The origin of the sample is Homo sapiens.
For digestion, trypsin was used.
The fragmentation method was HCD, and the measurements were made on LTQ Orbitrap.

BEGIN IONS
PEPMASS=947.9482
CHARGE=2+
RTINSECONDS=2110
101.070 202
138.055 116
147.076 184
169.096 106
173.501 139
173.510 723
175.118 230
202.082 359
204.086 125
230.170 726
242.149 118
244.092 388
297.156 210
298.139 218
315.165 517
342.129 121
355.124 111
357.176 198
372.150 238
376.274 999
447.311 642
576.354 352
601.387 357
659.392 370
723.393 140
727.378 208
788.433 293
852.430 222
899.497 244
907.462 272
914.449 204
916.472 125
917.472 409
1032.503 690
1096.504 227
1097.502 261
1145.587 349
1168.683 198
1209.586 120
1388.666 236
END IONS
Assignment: NSLQDQLDEEM(+15.99)EAK(+229.16)
Confidence in the match: 99%
PTMs: oxidation on M11 and a TMT 6/10/11-plex tag on K14 | Chemical formula: C74[13C]4H128N19[15N]O32S | Calculated monoisotopic mass: 1893.8829 Da | Matched intensity: 67% | Bonds covered: 9 of 13 | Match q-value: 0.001 | Protein: Myosin-11 (MYH11, P35749) | Position in protein: 1346-1359 | Organism: Homo sapiens | Order not shown by the fragments: N1-S2, Q4-Q6, D8-E9
Ions assigned: 376.274 [y1], 230.170 [whole tag], 1032.503 [y7-64], 447.311 [y2], 315.165 [b3], 917.472 [y6-64], 659.392 [y4-64], 202.082 [b2], 576.354 [y3], 1145.587 [y8-64], 788.433 [y5-64], 1097.502 [y7 isotope], 372.150 [int(QDQ)], 1388.666 [y10-64], 1096.504 [y7], 852.430 [y5], 298.139 [b3-17], 297.156 [b3-18], 101.070 [imm Q], 357.176 [int(LQD)], 723.393 [y4], 1209.586 [y8]